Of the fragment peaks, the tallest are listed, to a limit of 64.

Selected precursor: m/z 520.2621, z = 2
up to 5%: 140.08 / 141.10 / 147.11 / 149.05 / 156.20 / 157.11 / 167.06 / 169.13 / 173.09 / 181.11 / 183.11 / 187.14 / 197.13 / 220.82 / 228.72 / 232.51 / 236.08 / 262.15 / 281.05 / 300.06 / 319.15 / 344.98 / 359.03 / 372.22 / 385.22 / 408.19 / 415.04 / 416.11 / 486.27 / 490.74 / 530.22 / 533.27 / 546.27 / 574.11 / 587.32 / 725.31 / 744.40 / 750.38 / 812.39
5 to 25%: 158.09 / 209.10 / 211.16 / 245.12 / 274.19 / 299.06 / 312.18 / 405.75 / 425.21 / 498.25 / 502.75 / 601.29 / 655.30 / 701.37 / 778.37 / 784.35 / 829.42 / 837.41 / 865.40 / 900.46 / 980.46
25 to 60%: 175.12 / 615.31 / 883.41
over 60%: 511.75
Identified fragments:
  175.12 y1 +R
  262.15 y2 +S
  425.21 y3 +Y
  655.30 y5 +TE
  784.35 y6 +E
  883.41 y7 +V
  385.22 b3 +RVE
  486.27 b4 +T
  615.31 b5 +E
  778.37 b6 +Y
  865.40 b7 +S
  157.11 y1-H2O
  158.09 y1-NH3
  245.12 y2-NH3
  408.19 y3-NH3
  319.15 y5-H2O²⁺
  587.32 a5
  750.38 a6
  837.41 a7
  511.75 prec-NH3²⁺
Peptide matches:
- RVETEYSR 99%
Theoretical neutral mass: 1038.5094 Da | Matched intensity: 57% | Bonds covered: 7 of 7

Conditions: Species of origin: Arabidopsis thaliana. Proteins were cut into peptides with trypsin.